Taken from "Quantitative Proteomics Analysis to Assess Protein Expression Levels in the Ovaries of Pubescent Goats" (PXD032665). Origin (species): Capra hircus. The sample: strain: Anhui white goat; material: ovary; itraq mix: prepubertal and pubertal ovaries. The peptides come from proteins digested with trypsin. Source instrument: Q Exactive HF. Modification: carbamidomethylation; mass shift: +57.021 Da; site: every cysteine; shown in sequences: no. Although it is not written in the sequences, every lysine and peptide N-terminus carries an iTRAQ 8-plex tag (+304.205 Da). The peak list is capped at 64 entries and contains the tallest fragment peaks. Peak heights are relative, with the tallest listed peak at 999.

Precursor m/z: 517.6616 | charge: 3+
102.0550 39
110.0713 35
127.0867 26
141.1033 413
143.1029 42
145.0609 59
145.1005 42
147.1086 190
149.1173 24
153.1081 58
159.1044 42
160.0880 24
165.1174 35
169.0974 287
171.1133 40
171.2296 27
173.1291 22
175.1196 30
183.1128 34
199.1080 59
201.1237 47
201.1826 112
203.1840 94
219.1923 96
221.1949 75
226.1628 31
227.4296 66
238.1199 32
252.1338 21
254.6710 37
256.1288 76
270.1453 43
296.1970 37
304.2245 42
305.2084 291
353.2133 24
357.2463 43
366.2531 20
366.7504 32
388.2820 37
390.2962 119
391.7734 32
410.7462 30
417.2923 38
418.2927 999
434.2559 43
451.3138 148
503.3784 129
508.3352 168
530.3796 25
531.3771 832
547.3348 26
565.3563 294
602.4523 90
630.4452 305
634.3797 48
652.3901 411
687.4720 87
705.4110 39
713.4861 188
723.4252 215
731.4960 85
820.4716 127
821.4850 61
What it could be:
  LLVTPASGGK (almost certain, 99%)
PTMs: only the fixed ones | Error: -1.5 ppm | Intensity explained: 72% | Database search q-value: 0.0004 | Precursor neutral mass: 1549.963 Da
Fragment ions: 145.0609 int(SG), 169.0974 int(PA), 171.1133 int(TP-CO), 173.1291 int(VT-CO), 183.1128 int(VT-H2O), 199.1080 int(TP), 201.1237 int(VT), 226.1628 y1^2+, 252.1338 int(TPA-H2O), 254.6710 y2^2+, 256.1288 int(PAS), 270.1453 int(TPA), 305.2084 tag ion, 353.2133 y5-H2O^2+, 390.2962 a1, 410.7462 y6^2+, 418.2927 b1, 451.3138 y1, 503.3784 a2, 508.3352 y2, 531.3771 b2, 565.3563 y3, 602.4523 a3, 630.4452 b3, 634.3797 y4-H2O, 652.3901 y4, 705.4110 y5-H2O, 713.4861 b4-H2O, 723.4252 y5, 731.4960 b4, 820.4716 y6